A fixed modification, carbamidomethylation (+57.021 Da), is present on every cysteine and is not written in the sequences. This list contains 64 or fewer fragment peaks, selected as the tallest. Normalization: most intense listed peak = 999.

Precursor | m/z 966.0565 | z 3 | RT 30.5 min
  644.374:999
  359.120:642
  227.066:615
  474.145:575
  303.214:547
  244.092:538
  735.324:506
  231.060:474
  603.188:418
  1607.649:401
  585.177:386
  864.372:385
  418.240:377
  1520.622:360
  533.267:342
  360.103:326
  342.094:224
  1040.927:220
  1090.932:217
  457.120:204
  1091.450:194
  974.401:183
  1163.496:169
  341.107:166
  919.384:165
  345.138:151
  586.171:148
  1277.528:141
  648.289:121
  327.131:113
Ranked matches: {"(+42.01)-SDDQDITDQTQSGGENGNQESDDDRK": 0.99}
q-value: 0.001 | From protein: RRM domain-containing protein (DPMN_181670, A0A9D4DFQ5) | Taxon: Dreissena polymorpha | Measured neutral mass: 2895.148 Da | Residues whose order the peaks leave open: S1-D3, Q4-D5, I6-Q11, G13-E15, G17-Q19, R25-K26
Peak assignments:
- y2, 303.21
- y3, 418.24
- y4, 533.27
- y5, 648.29
- y6, 735.32
- y7, 864.37
- y10, 1163.50
- y11, 1277.53
- y14, 1520.62
- y15, 1607.65
- b3, 360.10
- b5, 603.19
- b2-H2O, 227.07
- b3-H2O, 342.09
- b5-H2O, 585.18
- internal-DD, 231.06
- internal-DQ, 244.09
- internal-TDQ-H2O, 327.13
- internal-TDQ, 345.14
- internal-DDQ, 359.12
- internal-DDQD, 474.15

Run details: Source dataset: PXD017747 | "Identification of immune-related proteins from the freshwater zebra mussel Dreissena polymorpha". The sample originates from Dreissena polymorpha. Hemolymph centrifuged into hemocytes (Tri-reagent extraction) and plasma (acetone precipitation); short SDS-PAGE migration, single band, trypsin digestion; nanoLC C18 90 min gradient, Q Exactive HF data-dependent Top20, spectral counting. Digestion was done with trypsin. Instrument for these spectra: Q Exactive HF.